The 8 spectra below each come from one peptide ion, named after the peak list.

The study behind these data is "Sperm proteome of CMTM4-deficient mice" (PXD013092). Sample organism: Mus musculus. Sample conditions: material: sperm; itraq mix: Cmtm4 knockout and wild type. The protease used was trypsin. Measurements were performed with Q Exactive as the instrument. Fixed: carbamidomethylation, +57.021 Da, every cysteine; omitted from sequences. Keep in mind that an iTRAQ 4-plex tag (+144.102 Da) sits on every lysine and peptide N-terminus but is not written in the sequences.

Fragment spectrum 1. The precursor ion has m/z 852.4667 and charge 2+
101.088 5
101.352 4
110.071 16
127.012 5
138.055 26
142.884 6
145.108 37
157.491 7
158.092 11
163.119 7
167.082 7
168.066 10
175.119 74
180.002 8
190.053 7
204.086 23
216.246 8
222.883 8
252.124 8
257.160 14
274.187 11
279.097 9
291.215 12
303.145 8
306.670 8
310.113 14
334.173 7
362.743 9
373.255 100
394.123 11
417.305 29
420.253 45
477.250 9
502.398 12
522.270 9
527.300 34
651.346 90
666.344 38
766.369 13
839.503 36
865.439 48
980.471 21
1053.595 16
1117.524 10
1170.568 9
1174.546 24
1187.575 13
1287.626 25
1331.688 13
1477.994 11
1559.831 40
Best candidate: KIGHDVDYDVVR (high, 99%)
Elemental formula: C70[13C]6H122N20[15N]2O22
Monoisotopic mass: 1702.9246 Da
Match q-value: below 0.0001
Taxon: Mus musculus
Stretches of unproven order: Y8-D9
What each peak is: 175.12 (y1), 274.19 (y2), 373.26 (y3), 651.35 (y5), 766.37 (y6), 865.44 (y7), 980.47 (y8), 1117.52 (y9), 1174.55 (y10), 1287.63 (y11), 417.31 (b1), 839.50 (b5), 1053.60 (b7), 527.30 (b7 2+), 1331.69 (b9), 666.34 (b9 2+), 158.09 (y1-NH3), 257.16 (y2-NH3), 502.40 (a2), 279.10 (int. DY), 310.11 (int. GHD), 394.12 (int. DYD), 110.07 (H immonium), 145.11 (cleaved tag)

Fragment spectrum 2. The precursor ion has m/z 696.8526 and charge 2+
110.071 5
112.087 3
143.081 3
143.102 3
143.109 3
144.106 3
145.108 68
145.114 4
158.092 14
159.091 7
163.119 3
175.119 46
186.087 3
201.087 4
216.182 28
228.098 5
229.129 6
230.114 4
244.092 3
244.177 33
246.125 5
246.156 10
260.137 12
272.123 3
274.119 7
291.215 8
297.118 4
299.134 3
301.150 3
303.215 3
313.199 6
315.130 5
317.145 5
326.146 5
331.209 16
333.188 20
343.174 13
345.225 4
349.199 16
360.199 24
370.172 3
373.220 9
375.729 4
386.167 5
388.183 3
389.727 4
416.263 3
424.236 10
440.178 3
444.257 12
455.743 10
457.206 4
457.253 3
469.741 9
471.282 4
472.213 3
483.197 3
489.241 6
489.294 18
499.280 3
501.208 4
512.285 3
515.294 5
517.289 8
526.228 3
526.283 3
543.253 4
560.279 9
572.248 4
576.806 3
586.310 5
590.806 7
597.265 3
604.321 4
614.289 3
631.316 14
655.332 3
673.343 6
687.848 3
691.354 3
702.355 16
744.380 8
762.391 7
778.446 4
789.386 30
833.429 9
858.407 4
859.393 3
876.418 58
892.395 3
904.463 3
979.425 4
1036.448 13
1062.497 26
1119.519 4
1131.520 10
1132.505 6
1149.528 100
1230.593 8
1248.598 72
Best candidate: VSWSSAAAENAR (high, 99%)
Elemental formula: C56[13C]3H93N18[15N]O20
Monoisotopic mass: 1391.6915 Da
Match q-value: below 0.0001
Taxon: Mus musculus
Stretches of unproven order: none
What each peak is: 175.12 (y1), 246.16 (y2), 360.20 (y3), 489.24 (y4), 560.28 (y5), 631.32 (y6), 702.36 (y7), 789.39 (y8), 876.42 (y9), 1062.50 (y10), 1149.53 (y11), 244.18 (b1), 331.21 (b2), 517.29 (b3), 604.32 (b4), 691.35 (b5), 762.39 (b6), 833.43 (b7), 904.46 (b8), 158.09 (y1-NH3), 229.13 (y2-NH3), 343.17 (y3-NH3), 472.21 (y4-NH3), 543.25 (y5-NH3), 614.29 (y6-NH3), 858.41 (y9-H2O), 859.39 (y9-NH3), 1131.52 (y11-H2O), 1132.51 (y11-NH3), 313.20 (b2-H2O), 499.28 (b3-H2O), 586.31 (b4-H2O), 673.34 (b5-H2O), 744.38 (b6-H2O), 216.18 (a1), 303.22 (a2), 489.29 (a3), 687.85 (p-H2O 2+), 143.08 (int. AA), 186.09 (int. NA), 201.09 (int. AE), 230.11 (int. SAA), 244.09 (int. EN), 246.13 (int. SW-CO), 272.12 (int. AAE), 274.12 (int. SW), 297.12 (int. AEN-H2O), 301.15 (int. SAAA), 315.13 (int. AEN), 317.15 (int. SSAA), 386.17 (int. AAEN), 112.09 (R-NH3 immonium), 159.09 (W immonium), 145.11 (cleaved tag)

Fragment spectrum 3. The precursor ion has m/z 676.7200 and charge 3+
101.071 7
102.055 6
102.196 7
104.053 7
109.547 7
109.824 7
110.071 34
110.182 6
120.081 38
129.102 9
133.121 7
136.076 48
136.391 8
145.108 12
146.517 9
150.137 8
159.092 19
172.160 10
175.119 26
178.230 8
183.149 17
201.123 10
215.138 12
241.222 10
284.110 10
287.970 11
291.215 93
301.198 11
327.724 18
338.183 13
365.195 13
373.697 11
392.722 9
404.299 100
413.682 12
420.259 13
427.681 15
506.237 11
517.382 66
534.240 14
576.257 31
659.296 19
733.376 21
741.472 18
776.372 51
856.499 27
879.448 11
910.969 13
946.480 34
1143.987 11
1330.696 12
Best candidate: GVCDTVLGLLDSHLIK (high, 99%)
Elemental formula: C84[13C]6H154N22[15N]2O26S
Monoisotopic mass: 2027.1329 Da
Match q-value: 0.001
Taxon: Mus musculus
Stretches of unproven order: G1-V2, C3-D4, T5-V6, L7-G8
What each peak is: 291.22 (y1), 404.30 (y2), 517.38 (y3), 327.72 (y4 2+), 741.47 (y5), 856.50 (y6), 301.20 (b2), 576.26 (b4), 776.37 (b6), 946.48 (b8), 659.30 (b5-H2O), 201.12 (int. TV), 338.18 (int. SHL), 110.07 (H immonium), 145.11 (cleaved tag)

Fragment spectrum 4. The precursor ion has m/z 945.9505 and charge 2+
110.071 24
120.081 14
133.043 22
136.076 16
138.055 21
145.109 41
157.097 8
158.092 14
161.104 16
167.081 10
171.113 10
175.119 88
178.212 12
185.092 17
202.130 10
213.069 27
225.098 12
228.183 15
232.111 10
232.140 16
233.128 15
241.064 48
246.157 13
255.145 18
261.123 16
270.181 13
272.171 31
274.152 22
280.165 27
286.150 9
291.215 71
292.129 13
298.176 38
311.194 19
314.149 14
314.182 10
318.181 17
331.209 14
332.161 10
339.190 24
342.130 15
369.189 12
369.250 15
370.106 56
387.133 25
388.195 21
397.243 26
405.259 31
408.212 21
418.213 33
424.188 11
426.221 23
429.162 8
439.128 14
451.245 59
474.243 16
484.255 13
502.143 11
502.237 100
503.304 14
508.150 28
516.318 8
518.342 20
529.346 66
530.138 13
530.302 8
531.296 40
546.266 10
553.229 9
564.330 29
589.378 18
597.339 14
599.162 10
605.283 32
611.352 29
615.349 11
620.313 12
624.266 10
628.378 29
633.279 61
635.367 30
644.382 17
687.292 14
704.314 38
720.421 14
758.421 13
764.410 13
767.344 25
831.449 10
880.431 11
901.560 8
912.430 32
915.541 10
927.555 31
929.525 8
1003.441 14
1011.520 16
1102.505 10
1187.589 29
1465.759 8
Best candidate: ENNMAPYYEALCK (high, 99%)
Elemental formula: C77[13C]6H127N19[15N]2O25S2
Monoisotopic mass: 1889.8895 Da
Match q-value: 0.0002
Taxon: Mus musculus
Stretches of unproven order: P6-Y8
What each peak is: 291.22 (y1), 451.25 (y2), 564.33 (y3), 635.37 (y4), 764.41 (y5), 1187.59 (y8), 274.15 (b1), 388.20 (b2), 502.24 (b3), 633.28 (b4), 704.31 (b5), 687.29 (b5-NH3), 246.16 (a1), 474.24 (a3), 605.28 (a4), 332.16 (int. APY), 424.19 (int. PYY), 553.23 (int. PYYE), 624.27 (int. PYYEA), 133.04 (C(cam) immonium), 136.08 (Y immonium), 145.11 (cleaved tag)

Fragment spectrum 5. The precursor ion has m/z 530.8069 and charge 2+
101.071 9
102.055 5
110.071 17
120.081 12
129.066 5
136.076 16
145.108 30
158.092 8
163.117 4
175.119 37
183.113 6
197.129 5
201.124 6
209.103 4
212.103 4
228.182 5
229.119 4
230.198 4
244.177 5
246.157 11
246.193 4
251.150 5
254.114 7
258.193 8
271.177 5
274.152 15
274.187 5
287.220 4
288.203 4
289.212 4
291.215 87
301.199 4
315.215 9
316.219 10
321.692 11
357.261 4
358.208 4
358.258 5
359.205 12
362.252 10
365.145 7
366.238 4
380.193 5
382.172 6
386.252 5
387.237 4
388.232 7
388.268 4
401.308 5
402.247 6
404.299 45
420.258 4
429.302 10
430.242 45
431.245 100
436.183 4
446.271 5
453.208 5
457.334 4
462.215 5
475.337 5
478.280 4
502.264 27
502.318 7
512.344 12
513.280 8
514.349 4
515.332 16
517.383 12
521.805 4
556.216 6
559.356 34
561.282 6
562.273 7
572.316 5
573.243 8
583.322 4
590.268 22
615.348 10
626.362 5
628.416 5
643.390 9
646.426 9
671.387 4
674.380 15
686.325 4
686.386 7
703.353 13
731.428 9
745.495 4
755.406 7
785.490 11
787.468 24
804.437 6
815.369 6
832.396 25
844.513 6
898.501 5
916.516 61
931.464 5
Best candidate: ELDLASLR (high, 99%)
Elemental formula: C43[13C]3H81N12[15N]O15
Monoisotopic mass: 1059.6046 Da
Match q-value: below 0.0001
Taxon: Mus musculus
Stretches of unproven order: none
What each peak is: 175.12 (y1), 288.20 (y2), 446.27 (y4), 559.36 (y5), 674.38 (y6), 787.47 (y7), 274.15 (b1), 387.24 (b2), 502.26 (b3), 615.35 (b4), 686.39 (b5), 158.09 (y1-NH3), 271.18 (y2-NH3), 358.21 (y3-NH3), 755.41 (b6-H2O), 246.16 (a1), 521.81 (p-H2O 2+), 102.06 (E immonium), 145.11 (cleaved tag)

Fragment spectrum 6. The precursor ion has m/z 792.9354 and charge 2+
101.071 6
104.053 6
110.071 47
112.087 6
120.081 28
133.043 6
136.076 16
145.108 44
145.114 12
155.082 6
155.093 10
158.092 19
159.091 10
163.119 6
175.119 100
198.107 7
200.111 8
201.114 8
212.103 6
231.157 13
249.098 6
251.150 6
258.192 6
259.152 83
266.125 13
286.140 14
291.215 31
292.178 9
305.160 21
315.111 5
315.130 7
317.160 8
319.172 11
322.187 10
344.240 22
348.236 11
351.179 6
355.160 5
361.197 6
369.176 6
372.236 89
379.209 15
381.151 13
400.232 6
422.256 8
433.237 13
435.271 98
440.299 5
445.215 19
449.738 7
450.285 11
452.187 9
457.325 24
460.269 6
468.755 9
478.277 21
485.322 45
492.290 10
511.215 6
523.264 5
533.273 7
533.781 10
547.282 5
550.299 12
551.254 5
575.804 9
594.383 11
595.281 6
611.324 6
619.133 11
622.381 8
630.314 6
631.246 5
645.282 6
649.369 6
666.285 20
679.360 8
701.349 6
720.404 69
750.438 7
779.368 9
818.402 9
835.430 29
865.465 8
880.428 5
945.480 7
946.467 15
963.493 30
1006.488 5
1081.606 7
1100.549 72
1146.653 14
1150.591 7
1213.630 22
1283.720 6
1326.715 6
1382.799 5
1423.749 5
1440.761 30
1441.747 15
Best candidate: NLLHQDAVDLFR (high, 99%)
Elemental formula: C68[13C]3H113N20[15N]O20
Monoisotopic mass: 1583.8542 Da
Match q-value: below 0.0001
Stretches of unproven order: none
What each peak is: 175.12 (y1), 322.19 (y2), 435.27 (y3), 550.30 (y4), 649.37 (y5), 720.40 (y6), 835.43 (y7), 963.49 (y8), 1100.55 (y9), 1213.63 (y10), 1326.72 (y11), 259.15 (b1), 372.24 (b2), 485.32 (b3), 622.38 (b4), 750.44 (b5), 865.47 (b6), 433.24 (b6 2+), 468.76 (b7 2+), 1150.59 (b9), 575.80 (b9 2+), 158.09 (y1-NH3), 305.16 (y2-NH3), 533.27 (y4-NH3), 818.40 (y7-NH3), 945.48 (y8-H2O), 946.47 (y8-NH3), 231.16 (a1), 344.24 (a2), 457.33 (a3), 594.38 (a4), 251.15 (int. LH), 266.13 (int. HQ), 286.14 (int. DAV), 315.13 (int. QDA), 379.21 (int. LHQ), 381.15 (int. HQD), 452.19 (int. HQDA), 492.29 (int. LLHQ), 101.07 (Q immonium), 110.07 (H immonium), 112.09 (R-NH3 immonium), 120.08 (F immonium), 145.11 (cleaved tag)

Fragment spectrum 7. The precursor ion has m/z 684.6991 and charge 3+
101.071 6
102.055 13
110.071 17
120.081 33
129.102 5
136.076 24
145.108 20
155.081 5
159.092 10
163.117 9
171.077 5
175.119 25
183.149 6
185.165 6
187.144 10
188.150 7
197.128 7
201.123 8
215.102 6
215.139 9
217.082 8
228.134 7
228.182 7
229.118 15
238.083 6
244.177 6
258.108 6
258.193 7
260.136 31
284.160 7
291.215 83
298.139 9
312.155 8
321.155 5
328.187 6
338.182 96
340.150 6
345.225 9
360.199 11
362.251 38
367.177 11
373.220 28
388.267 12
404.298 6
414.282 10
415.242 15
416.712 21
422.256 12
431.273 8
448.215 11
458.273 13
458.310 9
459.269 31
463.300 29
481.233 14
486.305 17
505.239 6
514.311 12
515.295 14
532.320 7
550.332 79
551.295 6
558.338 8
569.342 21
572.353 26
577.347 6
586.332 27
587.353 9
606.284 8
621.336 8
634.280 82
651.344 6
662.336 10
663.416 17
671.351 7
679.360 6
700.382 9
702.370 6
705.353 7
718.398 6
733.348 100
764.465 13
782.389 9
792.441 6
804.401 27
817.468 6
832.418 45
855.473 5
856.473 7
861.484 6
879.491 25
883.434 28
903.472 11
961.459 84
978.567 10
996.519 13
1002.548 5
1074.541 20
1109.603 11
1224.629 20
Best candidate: SSEGEVVELVDTISTAK (high, 99%)
Elemental formula: C82[13C]6H150N20[15N]2O33
Monoisotopic mass: 2051.0878 Da
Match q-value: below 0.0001
Stretches of unproven order: S1-E3
What each peak is: 291.22 (y1), 362.25 (y2), 463.30 (y3), 550.33 (y4), 663.42 (y5), 764.47 (y6), 879.49 (y7), 978.57 (y8), 448.22 (b3), 505.24 (b4), 634.28 (b5), 733.35 (b6), 832.42 (b7), 961.46 (b8), 1074.54 (b9), 345.23 (y2-NH3), 532.32 (y4-H2O), 861.48 (y7-H2O), 606.28 (a5), 705.35 (a6), 328.19 (int. EVV), 102.06 (E immonium), 145.11 (cleaved tag)

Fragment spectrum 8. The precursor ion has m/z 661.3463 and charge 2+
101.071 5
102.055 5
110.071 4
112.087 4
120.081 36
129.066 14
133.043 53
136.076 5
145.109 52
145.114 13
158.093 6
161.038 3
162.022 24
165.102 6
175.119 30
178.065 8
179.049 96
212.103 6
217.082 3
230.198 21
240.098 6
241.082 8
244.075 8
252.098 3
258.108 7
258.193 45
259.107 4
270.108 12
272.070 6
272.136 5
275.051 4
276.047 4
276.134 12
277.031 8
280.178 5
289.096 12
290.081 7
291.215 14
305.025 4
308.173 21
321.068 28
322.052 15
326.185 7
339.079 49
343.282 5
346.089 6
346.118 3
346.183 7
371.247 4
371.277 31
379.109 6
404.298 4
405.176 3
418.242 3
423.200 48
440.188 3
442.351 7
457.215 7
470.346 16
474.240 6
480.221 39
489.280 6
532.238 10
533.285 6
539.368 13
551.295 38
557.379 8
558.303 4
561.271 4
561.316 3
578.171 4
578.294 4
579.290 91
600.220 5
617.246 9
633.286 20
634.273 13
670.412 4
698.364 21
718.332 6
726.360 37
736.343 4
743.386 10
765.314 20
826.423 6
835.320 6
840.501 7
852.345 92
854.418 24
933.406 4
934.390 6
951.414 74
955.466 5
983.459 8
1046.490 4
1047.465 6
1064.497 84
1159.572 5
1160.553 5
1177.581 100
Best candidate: LLVSMCQGNR (high, 99%)
Elemental formula: C51[13C]3H96N17[15N]O16S2
Monoisotopic mass: 1320.6764 Da
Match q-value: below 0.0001
Taxon: Mus musculus
Stretches of unproven order: G8-N9
What each peak is: 175.12 (y1), 346.18 (y3), 474.24 (y4), 634.27 (y5), 765.31 (y6), 852.35 (y7), 951.41 (y8), 1064.50 (y9), 258.19 (b1), 371.28 (b2), 470.35 (b3), 557.38 (b4), 158.09 (y1-NH3), 272.14 (y2-NH3), 457.22 (y4-NH3), 617.25 (y5-NH3), 835.32 (y7-NH3), 933.41 (y8-H2O), 934.39 (y8-NH3), 1046.49 (y9-H2O), 1047.47 (y9-NH3), 539.37 (b4-H2O), 670.41 (b5-H2O), 230.20 (a1), 343.28 (a2), 442.35 (a3), 346.12 (int. CQG), 379.11 (int. SMC), 101.07 (Q immonium), 112.09 (R-NH3 immonium), 133.04 (C(cam) immonium), 145.11 (cleaved tag)